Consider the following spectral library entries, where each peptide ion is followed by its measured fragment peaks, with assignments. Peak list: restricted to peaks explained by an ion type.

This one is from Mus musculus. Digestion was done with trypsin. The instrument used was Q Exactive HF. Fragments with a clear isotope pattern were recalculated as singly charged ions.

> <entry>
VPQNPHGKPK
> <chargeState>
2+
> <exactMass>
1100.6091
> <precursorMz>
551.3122
(147.113 2) = y1; (197.129 3) = b2
(226.119 2) = int PQ; (226.155 4) = y2-H2O
(244.167 16) = y2; (340.161 4) = int PQN
(439.232 5) = b4; (453.254 2) = y8++
(542.305 4) = prec-H2O++; (663.394 20) = y6
(777.436 9) = y7; (858.459 6) = b8
(888.474 6) = y8-NH3; (905.492 4) = y8
(1002.550 100) = y9; (1101.620 99) = prec
Conf.: 99%

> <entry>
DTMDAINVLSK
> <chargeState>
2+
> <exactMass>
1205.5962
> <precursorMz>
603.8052
(147.113 15) = y1; (189.087 49) = a2
(199.071 11) = b2-H2O; (217.082 42) = b2
(234.145 26) = y2; (247.075 12) = int MD
(327.203 13) = int INV; (330.112 16) = b3-H2O
(347.229 26) = y3; (560.340 42) = y5
(673.423 35) = y6; (744.460 64) = y7
(859.488 100) = y8; (990.528 56) = y9
Conf.: 99%

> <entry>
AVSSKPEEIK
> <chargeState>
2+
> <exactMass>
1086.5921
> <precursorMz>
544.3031
(143.118 32) = a2; (147.113 10) = y1
(171.113 14) = b2; (227.102 2) = int PE
(258.145 3) = b3; (260.197 13) = y2
(345.177 2) = b4; (356.145 8) = int PEE
(508.785 3) = y9++; (615.335 37) = y5
(743.429 2) = y6; (828.412 5) = b8
(830.461 3) = y7; (917.494 100) = y8
(1087.602 80) = prec
Conf.: 99%

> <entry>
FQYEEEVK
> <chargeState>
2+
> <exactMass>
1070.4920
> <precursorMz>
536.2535
(147.113 18) = y1; (246.181 14) = y2
(259.108 12) = b2-NH3; (276.134 31) = b2
(453.713 6) = y7-H2O++; (504.267 12) = y4
(551.198 11) = int YEEE; (633.310 8) = y5
(796.372 100) = y6; (907.406 28) = y7-NH3
(924.433 7) = y7
Conf.: 99%